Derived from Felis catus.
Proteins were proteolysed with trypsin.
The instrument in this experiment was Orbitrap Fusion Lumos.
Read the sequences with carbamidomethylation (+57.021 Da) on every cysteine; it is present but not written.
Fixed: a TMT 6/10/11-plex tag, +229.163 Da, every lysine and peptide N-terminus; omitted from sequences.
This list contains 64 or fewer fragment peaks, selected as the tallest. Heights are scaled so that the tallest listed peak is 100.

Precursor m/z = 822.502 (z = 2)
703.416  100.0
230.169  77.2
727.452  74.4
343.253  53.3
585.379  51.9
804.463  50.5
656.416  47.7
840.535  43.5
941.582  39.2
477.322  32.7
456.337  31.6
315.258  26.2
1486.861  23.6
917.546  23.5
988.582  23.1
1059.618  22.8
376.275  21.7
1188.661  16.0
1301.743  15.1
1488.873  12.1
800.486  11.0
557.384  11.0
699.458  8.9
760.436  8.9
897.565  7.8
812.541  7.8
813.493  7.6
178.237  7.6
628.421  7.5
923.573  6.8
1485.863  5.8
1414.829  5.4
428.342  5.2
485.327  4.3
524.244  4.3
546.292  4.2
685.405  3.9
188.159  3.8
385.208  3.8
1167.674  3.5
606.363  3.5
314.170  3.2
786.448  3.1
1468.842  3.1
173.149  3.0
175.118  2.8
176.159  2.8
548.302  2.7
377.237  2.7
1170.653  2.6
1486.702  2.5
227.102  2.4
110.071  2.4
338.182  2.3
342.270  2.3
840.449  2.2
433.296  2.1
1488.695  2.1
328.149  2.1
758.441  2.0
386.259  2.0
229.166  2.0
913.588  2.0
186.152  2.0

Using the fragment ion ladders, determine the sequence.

The precursor appears at m/z 822.502 with charge 2+; its neutral mass is 1642.989 Da.

Starting from water plus a proton (19.018), the y series reads from the C-terminus:
y1 376.275: +357.257 = K(+229.16)
y2 477.322: +101.047 = T
y3 606.363: +129.041 = E
y4 703.416: +97.053 = P
y5 804.463: +101.047 = T
y6 917.546: +113.083 = L/I
y7 988.582: +71.036 = A
y8 1059.618: +71.036 = A
y9 1188.661: +129.043 = E
y10 1301.743: +113.082 = L/I
Subtract the last y ion from the whole peptide (MH+): 342.25 = L/I with the terminal +229.16

Beginning at a proton (1.007), read the b ions from the N-terminus:
b1 343.253: +342.246 = L/I with the terminal +229.16
b2 456.337: +113.084 = L/I
b3 585.379: +129.042 = E
b4 656.416: +71.037 = A
b5 727.452: +71.036 = A
b6 840.535: +113.083 = L/I
b7 941.582: +101.047 = T
b9 1167.674: +226.092 = perhaps E + P (order unknown)
Going from the last b ion to the whole peptide (MH+ minus water): 458.31 = perhaps K(+229.16) + T (order unknown)

Sequence matched: LLEAAITPETK (theoretical mass 1642.991 Da). The mass differences alone cannot distinguish L from I.

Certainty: near certain
Peak assignments: 703.42 -> y4+ | 230.17 -> whole tag | 727.45 -> b5+ | 343.25 -> b1+ | 585.38 -> b3+ | 804.46 -> y5+ | 656.42 -> b4+ | 840.54 -> b6+ | 941.58 -> b7+ | 477.32 -> y2+ | 456.34 -> b2+ | 315.26 -> a1+ | 917.55 -> y6+ | 988.58 -> y7+ | 1059.62 -> y8+ | 376.28 -> y1+ | 1188.66 -> y9+ | 1301.74 -> y10+ | 557.38 -> a3+ | 699.46 -> a5+ | 812.54 -> a6+ | 813.49 -> p-H2O++ | 628.42 -> a4+ | 923.57 -> b7-H2O+ | 428.34 -> a2+ | 685.41 -> y4-H2O+ | 385.21 -> internal LEAA | 1167.67 -> b9+ | 606.36 -> y3+ | 314.17 -> internal LEA | 786.45 -> y5-H2O+ | 1170.65 -> y9-H2O+ | 227.10 -> internal PE | 328.15 -> internal TPE | 913.59 -> a7+